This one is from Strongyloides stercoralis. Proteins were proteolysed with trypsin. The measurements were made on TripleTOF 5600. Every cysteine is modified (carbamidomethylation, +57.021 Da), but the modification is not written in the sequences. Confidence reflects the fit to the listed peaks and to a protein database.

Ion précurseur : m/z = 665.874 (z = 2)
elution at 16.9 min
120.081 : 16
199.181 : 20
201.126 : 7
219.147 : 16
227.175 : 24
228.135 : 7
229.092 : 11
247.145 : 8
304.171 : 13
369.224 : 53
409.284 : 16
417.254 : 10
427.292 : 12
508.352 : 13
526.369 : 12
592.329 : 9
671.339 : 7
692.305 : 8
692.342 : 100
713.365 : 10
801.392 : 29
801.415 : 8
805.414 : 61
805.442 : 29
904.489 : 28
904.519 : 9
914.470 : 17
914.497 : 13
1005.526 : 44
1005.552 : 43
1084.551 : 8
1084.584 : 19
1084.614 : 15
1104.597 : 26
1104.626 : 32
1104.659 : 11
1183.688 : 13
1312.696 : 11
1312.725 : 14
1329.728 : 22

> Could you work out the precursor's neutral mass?
The neutral mass is 1329.733 Da, from (m/z − 1.00728) × 2.

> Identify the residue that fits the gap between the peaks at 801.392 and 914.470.
With a residue mass of 113.084, leucine or isoleucine (L/I) matches the gap of 113.078.

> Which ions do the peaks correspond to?
369.224  y(3)
801.392  y(7)
914.470  y(8)
1084.584  y(10)
592.329  y(11)^2
247.145  b(2)
304.171  b(3)
417.254  b(4)
219.147  a(2)
120.081  imm. F

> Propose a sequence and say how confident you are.
FVGLISMVDPPR (confidence 90%)